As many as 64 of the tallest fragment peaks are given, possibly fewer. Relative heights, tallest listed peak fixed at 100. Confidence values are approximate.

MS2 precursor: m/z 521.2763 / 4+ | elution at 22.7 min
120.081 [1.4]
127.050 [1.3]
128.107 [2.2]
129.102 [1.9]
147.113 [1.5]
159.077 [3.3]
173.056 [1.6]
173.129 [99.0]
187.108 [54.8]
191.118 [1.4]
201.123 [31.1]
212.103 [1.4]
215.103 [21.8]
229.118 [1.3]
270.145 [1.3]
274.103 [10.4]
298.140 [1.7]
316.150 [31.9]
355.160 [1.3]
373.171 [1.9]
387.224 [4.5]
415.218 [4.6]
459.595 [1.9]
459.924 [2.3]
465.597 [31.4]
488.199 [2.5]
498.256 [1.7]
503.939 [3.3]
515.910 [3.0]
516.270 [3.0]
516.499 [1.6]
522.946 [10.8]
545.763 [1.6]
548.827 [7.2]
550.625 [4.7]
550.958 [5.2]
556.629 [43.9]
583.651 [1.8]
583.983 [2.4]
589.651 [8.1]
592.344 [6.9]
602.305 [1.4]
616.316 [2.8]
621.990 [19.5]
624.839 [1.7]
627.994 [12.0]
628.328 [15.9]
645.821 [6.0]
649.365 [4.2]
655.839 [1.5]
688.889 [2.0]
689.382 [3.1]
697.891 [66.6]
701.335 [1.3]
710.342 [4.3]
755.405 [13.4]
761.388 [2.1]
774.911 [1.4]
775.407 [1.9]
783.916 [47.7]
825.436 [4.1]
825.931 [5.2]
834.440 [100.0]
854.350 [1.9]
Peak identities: y1 147.113, y9²⁺ 548.827, y10²⁺ 592.344, y11²⁺ 649.365, y12²⁺ 697.891, y12³⁺ 465.597, y13²⁺ 755.405, y13³⁺ 503.939, y14²⁺ 783.916, y14³⁺ 522.946, y15²⁺ 834.440, y15³⁺ 556.629, y16³⁺ 589.651, y17³⁺ 627.994, b2 201.123, b3 316.150, b4 415.218, b5 516.270, y1-H2O 129.102, y12-H2O²⁺ 688.889, y12-NH3²⁺ 689.382, y14-H2O²⁺ 774.911, y14-NH3²⁺ 775.407, y15-H2O²⁺ 825.436, y15-NH3²⁺ 825.931, b3-H2O 298.140, b5-H2O 498.256, a2 173.129, a4 387.224, int(TG) 159.077, int(GD) 173.056, int(DV-CO) 187.108, int(PN) 212.103, int(DV) 215.103, int(ID) 229.118, int(TGD) 274.103, int(DVTG) 373.171, y17³⁺ 13C 628.328
Candidate peptides:
- SIDVTGDPNSPRPKQTLEK [0.99]
Mods: none
Chemical formula: C88H148N26O32
Precursor error: +0.4 ppm
Cleavages seen: 10 of 18
Neutral mass: 2081.076 Da
Residues whose order the peaks leave open: S1-I2, P11-E18

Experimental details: Conditions of this sample: run type: standard. The fragmentation method was HCD. These are synthetic peptides, not a digest.